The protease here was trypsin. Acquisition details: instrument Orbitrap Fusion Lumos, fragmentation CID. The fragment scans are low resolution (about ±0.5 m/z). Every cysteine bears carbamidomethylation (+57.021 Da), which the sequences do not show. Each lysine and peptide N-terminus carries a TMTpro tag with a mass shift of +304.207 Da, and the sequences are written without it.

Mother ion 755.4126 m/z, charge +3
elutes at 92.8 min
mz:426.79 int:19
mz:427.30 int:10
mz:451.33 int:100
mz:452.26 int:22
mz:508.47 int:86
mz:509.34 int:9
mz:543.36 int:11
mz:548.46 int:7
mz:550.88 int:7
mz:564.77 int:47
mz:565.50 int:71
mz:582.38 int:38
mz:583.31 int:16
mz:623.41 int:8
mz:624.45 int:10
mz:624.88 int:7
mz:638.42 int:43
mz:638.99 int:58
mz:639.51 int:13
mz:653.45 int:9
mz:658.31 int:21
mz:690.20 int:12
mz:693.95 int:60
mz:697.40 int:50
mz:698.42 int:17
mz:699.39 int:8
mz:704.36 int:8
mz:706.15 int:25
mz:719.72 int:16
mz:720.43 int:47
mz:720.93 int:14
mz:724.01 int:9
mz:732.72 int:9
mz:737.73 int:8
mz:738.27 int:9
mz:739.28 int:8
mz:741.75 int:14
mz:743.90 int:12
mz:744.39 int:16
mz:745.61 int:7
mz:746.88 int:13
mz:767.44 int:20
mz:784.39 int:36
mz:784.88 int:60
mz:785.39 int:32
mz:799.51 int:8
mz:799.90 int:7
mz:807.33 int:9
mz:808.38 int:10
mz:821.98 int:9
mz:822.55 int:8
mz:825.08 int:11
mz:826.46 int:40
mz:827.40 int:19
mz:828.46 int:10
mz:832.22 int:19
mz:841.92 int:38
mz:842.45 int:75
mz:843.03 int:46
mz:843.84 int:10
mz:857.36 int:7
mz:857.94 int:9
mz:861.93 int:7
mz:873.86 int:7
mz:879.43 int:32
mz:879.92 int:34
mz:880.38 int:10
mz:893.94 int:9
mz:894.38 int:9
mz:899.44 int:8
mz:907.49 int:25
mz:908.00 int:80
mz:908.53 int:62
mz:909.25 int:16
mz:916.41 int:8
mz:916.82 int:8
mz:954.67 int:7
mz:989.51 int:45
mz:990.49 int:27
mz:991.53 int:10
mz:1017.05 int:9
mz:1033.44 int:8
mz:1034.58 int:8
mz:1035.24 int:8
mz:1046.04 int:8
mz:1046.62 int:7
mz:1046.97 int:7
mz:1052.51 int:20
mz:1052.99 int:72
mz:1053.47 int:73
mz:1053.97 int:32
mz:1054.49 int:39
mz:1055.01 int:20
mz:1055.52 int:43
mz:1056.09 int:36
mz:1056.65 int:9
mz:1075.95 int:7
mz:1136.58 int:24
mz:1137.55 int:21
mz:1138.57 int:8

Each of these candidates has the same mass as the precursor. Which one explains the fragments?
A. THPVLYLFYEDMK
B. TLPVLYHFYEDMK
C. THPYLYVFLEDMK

Answer: A, THPVLYLFYEDMK. b and y ions matched: 18 for A, 16 for B and 11 for C.

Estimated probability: 99%
Identified fragments: 426.79 (b5++) | 451.33 (y1) | 452.26 (y1 iso1) | 508.47 (b6++) | 543.36 (b2) | 564.77 (b7++) | 582.38 (y2) | 583.31 (y2 iso1) | 638.42 (b8++) | 697.40 (y3) | 698.42 (y3 iso1) | 784.88 (b10++) | 808.38 (y4-H2O) | 826.46 (y4) | 827.40 (y4 iso1) | 841.92 (b11++) | 861.93 (y11++) | 907.49 (b12++) | 989.51 (y5) | 990.49 (y5 iso1) | 1136.58 (y6) | 1137.55 (y6 iso1)